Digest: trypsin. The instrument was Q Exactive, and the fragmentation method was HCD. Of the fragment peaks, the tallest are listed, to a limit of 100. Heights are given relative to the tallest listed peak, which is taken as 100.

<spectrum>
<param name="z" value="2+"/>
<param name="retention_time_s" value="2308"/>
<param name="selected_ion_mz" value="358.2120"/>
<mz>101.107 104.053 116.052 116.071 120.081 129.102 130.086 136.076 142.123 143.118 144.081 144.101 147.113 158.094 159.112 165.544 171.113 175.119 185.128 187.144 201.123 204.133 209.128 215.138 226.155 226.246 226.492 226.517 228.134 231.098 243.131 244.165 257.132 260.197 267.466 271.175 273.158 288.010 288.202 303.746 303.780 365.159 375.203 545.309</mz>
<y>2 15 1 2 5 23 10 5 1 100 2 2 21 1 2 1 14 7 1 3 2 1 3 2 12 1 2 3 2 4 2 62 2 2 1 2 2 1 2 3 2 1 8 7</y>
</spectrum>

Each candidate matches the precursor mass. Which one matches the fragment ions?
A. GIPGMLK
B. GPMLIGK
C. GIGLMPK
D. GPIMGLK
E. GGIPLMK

The answer is C. Series b and y, matched ions: 5 for A, 2 for B, 7 for C, 2 for D and 2 for E.

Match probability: 0.95
Explained peaks: imm K (101.107); imm M (104.053); y1-18 (129.102); y1-17 (130.086); a2 (143.118); y1 (147.113); b2 (171.113); y2-18 (226.155); b3 (228.134); y2 (244.165); y5^2+ (273.158); y3 (375.203); y5 (545.309)